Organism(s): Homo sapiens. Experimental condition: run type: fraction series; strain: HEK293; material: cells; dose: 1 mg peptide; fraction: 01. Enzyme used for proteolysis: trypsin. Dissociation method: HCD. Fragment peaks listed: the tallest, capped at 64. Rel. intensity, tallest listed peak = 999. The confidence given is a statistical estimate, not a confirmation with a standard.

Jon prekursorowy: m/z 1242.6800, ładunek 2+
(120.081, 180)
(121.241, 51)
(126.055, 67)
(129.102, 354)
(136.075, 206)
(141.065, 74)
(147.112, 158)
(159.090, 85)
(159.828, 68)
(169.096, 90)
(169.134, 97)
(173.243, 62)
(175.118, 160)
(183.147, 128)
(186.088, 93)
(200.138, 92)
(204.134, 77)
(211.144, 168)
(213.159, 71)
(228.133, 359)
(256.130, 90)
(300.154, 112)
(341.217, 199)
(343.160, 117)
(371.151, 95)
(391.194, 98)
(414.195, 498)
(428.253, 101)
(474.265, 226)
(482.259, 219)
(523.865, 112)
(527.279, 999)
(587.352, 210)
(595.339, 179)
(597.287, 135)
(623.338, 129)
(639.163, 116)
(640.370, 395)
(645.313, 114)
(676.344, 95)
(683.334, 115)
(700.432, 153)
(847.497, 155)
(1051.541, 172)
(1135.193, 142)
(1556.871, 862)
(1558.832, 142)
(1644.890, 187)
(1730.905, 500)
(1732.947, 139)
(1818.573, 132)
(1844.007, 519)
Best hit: ADLNIILSSPEQLELFLLAQQK picked at isotope +1 (good, 90%)
Chemical formula: C113H187N27O35
Calculated monoisotopic mass: 2482.3683 Da
Explained intensity: 58%
Backbone bonds with an ion: 10 of 21
Precursor neutral mass: 2483.345 Da (M+1 peak)
Stretches of unproven order: A1-L3, L7-S9, P10-L15, A19-Q21
Peak labels: {"b5": 527.279, "y13": 1556.871, "y16": 1844.007, "b4": 414.195, "b6": 640.370, "LN internal": 228.133, "y1-H2O": 129.102, "y4": 474.265, "y5": 587.352, "LNI internal": 341.217, "F immonium": 120.081, "y1": 147.112, "y7": 847.497, "y6": 700.432, "PEQLE internal": 597.287, "b6-NH3": 623.338, "DLN internal": 343.160, "b3": 300.154, "LN-CO internal": 200.138}